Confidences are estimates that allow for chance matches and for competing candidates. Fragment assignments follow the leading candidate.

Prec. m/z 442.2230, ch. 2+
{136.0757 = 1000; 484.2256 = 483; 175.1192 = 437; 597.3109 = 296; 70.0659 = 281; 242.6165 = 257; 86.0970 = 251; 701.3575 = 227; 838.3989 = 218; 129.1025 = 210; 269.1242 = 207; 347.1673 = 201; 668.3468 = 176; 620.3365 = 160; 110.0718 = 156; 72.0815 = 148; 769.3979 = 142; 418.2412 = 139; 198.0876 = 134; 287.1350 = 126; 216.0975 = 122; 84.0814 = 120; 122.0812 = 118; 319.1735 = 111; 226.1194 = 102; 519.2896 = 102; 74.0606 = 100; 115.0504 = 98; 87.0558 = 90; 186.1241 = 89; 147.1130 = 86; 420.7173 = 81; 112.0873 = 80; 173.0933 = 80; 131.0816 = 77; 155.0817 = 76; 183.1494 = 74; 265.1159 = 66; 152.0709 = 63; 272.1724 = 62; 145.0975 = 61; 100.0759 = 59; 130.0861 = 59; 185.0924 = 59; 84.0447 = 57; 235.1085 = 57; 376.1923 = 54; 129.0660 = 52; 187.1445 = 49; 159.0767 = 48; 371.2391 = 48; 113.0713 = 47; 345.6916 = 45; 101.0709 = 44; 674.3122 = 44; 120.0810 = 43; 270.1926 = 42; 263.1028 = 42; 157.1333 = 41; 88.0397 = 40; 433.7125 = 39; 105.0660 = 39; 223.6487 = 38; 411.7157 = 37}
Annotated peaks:
ion	m/z
y1	175.1192
y3	347.1673
y4	484.2256
y4++	242.6165
y5	597.3109
y6	668.3468
y7	769.3979
b1	115.0504
b2	216.0975
b3	287.1350
y7-H2O++	376.1923
b2-H2O	198.0876
b3-H2O	269.1242
a1	87.0558
prec-NH3++	433.7125
T immonium	74.0606
L/I immonium	86.0970
D immonium	88.0397
H immonium	110.0718
R-NH3 immonium	112.0873
Hits:
* [+43.0058]-ATAIHGDR, probable, 85%
Mods: carbamylation on the N-terminus
Calculated monoisotopic mass: 882.4308 Da
Mass error: +0.8 ppm
Share of listed intensity explained: 43%
Precursor neutral mass: 882.431 Da
Stretches of unproven order: G6-D7

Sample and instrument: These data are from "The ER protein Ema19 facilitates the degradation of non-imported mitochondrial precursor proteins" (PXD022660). Organisms in this study: Chlamydomonas reinhardtii and Saccharomyces cerevisiae. The sample: material: cell lysate; medium: full medium with 2% glucose; extract: GFP-Trap co-immunoprecipitation, on-bead tryptic digest. The sample was digested using trypsin. Acquisition instrument: Q Exactive HF. Processing: isotope clusters collapsed and converted to charge 1; other peaks left as measured.